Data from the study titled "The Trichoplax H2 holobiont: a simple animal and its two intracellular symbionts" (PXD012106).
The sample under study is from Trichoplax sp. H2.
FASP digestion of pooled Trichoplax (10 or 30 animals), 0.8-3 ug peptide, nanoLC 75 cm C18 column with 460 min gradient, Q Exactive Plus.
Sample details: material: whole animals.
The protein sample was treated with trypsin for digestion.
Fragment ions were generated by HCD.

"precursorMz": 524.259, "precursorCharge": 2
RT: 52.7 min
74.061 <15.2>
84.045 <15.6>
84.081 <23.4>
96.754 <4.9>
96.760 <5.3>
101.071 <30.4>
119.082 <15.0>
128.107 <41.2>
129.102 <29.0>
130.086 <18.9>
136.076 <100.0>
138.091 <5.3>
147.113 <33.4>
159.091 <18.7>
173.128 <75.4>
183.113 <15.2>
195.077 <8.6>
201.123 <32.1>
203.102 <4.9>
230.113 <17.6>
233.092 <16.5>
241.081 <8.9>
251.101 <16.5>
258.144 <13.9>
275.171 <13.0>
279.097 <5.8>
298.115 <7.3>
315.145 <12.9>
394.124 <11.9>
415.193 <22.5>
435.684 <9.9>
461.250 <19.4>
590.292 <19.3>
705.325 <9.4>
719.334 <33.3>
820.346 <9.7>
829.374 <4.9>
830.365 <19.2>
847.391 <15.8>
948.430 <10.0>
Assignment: VTQEEWQK (0.99)
Mods: none
Molecular formula: C46H70N12O16
Calculated monoisotopic mass: 1046.5033 Da
Share of listed intensity explained: 64%
Cleavages seen: 7 of 7
Order not fixed by the main ion series: none
Assigned peaks: y1 +K (147.113), y2 +Q (275.171), y3 +W (461.250), y4 +E (590.292), y5 +E (719.334), y6 +Q (847.391), y7 +T (948.430), b2 +VT (201.123), y1-H2O (129.102), y1-NH3 (130.086), y2-NH3 (258.144), y6-H2O (829.374), y6-NH3 (830.365), y6-H2O++ (415.193), b2-H2O (183.113), a2 (173.128), internal-TQ (230.113), internal-WQ (315.145), imm(T) (74.061), imm(E-H2O) (84.045), imm(K-NH3) (84.081), imm(Q) (101.071), imm(W) (159.091)